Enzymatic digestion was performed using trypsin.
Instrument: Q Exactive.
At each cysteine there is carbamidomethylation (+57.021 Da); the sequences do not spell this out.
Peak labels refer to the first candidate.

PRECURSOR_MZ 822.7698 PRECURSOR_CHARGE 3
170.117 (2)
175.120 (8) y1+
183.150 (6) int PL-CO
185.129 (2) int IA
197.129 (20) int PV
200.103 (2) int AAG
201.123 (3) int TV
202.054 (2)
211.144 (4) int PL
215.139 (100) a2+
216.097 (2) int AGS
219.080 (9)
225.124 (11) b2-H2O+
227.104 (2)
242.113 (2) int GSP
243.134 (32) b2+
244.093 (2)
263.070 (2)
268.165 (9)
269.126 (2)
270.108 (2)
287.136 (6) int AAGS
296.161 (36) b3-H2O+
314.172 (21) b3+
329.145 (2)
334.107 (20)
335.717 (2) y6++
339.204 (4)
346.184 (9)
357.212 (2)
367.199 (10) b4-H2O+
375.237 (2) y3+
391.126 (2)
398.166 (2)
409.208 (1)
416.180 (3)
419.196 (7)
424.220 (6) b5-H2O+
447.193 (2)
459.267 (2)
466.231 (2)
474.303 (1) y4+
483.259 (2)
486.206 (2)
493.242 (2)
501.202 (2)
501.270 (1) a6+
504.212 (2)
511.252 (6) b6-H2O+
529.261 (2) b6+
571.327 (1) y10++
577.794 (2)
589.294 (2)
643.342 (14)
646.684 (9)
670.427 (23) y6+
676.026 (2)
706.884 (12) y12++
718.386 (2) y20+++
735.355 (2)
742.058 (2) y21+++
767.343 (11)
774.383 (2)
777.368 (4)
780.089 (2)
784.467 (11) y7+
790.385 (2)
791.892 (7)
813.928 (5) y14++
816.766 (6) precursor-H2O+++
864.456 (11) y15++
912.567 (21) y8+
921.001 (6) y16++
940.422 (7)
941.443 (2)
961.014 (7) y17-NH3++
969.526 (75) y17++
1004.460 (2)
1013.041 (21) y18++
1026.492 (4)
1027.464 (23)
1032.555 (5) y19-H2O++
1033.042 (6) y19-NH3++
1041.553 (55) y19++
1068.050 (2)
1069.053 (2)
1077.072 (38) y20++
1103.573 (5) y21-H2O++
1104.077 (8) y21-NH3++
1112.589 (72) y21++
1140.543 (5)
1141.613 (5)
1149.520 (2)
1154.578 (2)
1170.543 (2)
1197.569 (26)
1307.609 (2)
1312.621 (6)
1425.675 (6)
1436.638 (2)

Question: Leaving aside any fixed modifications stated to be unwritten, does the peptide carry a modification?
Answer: No, none.

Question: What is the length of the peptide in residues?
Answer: Residues: 23.

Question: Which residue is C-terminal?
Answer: Arginine, symbol R.

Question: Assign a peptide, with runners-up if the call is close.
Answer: EIAAGSPLTVDRDNDKNPVVSLR - confident